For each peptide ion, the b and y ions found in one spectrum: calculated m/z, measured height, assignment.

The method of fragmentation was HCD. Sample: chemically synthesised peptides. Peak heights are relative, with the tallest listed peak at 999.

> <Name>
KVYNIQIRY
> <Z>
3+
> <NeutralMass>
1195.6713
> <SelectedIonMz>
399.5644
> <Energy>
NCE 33
M/Z	norm. int.	Annotation
182.081	110	y1
228.171	90	b2
338.182	250	y2
391.234	120	b3
451.266	999	y3
505.277	270	b4
579.325	839	y4
618.361	130	b5
692.409	60	y5

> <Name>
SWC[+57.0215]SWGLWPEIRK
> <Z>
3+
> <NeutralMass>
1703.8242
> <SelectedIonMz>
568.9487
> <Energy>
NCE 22
M/Z	norm. int.	Annotation
274.119	250	b2
321.700	60	y5++
414.740	20	y6++
434.149	40	b3
499.793	40	y8++
592.832	30	y9++
636.348	240	y10++
642.393	110	y5
716.364	999	y11++
809.403	20	y12++
828.473	30	y6
877.366	20	b7

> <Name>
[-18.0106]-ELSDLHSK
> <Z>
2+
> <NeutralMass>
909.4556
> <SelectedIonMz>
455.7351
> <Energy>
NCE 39
M/Z	norm. int.	Annotation
147.113	400	y1
225.123	589	b2
234.145	899	y2
242.648	90	y4++
300.161	80	y5++
312.155	220	b3
343.677	210	y6++
371.204	999	y3
427.182	140	b4
484.288	619	y4
599.315	430	y5
677.325	30	b6
686.347	629	y6

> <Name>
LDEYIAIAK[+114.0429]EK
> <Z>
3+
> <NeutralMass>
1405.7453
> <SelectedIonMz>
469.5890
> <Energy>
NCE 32
M/Z	norm. int.	Annotation
147.113	40	y1
229.118	190	b2
276.155	110	y2
295.169	20	y4++
351.711	40	y5++
358.161	290	b3
518.293	380	y3
521.224	320	b4
589.330	999	y4
634.308	90	b5
702.414	380	y5
705.345	90	b6
773.452	330	y6
886.536	60	y7
1049.599	20	y8

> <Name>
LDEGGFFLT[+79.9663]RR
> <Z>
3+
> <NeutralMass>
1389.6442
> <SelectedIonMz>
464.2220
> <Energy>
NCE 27
M/Z	norm. int.	Annotation
166.114	50	y2++
175.119	130	y1
229.118	619	b2
331.220	110	y2
358.161	60	b3
488.742	80	y7++
517.253	290	y8++
581.774	609	y9++
639.287	999	y10++

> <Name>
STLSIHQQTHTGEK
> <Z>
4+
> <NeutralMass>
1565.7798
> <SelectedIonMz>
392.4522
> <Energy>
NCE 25
M/Z	norm. int.	Annotation
147.113	110	y1
189.087	250	b2
276.155	10	y2
286.145	30	y5++
320.177	30	b6++
333.177	60	y3
336.669	20	y6++
355.841	140	y9+++
393.535	150	y10+++
422.546	539	y11+++
434.225	150	y4
460.241	999	y12+++
464.728	50	y8++
474.232	10	b13+++
493.923	90	y13+++
533.257	649	y9++
571.283	60	y5
589.799	180	y10++
633.315	859	y11++
672.331	70	y6
689.857	70	y12++
800.390	50	y7
928.448	90	y8

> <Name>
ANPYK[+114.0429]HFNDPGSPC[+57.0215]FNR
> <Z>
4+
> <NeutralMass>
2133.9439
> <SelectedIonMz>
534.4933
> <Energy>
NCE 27
M/Z	norm. int.	Annotation
175.119	30	y1
186.087	220	b2
218.619	10	y3++
283.140	10	b3
289.162	60	y2
298.634	10	y4++
347.160	999	y5++
390.677	40	y6++
436.230	370	y3
446.203	20	b4
467.714	40	y8++
596.261	410	y4
601.273	100	b9++
650.629	50	y15+++
678.310	130	b11++
693.314	549	y5
721.826	150	b12++
780.346	20	y6
825.400	10	b6
837.367	20	y7
934.420	30	y8
1201.538	30	b9